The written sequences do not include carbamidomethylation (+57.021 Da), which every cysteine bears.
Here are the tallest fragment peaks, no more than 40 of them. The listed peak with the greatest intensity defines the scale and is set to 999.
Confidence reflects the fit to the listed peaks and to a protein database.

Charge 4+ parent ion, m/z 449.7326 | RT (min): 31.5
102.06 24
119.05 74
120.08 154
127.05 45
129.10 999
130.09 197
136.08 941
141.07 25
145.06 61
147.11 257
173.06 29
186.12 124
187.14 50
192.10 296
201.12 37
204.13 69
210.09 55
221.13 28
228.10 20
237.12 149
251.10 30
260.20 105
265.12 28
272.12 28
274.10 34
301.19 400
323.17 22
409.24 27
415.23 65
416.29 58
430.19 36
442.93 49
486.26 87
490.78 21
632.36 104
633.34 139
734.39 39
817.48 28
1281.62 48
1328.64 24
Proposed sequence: DGTLKGEDYGKTDGVIK
Probability: 0.99
Formula: C77H126N20O29; Precursor mass error: +0.7 ppm; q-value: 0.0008; Neutral mass: 1794.901 Da; Residues the ladder does not order: D1-G2, L4-D8, G10-K11, T12-D13, G14-V15
Identified fragments: 147.11 (y(1)) | 260.20 (y(2)) | 416.29 (y(4)) | 632.36 (y(6)) | 817.48 (y(8)) | 409.24 (y(8)^2) | 490.78 (y(9)^2) | 173.06 (b(2)) | 274.10 (b(3)) | 129.10 (y(1)-H2O) | 130.09 (y(1)-NH3) | 145.06 (a(2)) | 272.12 (int. DGV) | 430.19 (int. KGED) | 102.06 (imm(E)) | 136.08 (imm(Y))

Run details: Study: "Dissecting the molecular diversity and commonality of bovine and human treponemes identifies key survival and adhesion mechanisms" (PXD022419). Experimental condition: material: cell pellet. The proteins underwent trypsin digestion. Instrument for these spectra: Q Exactive.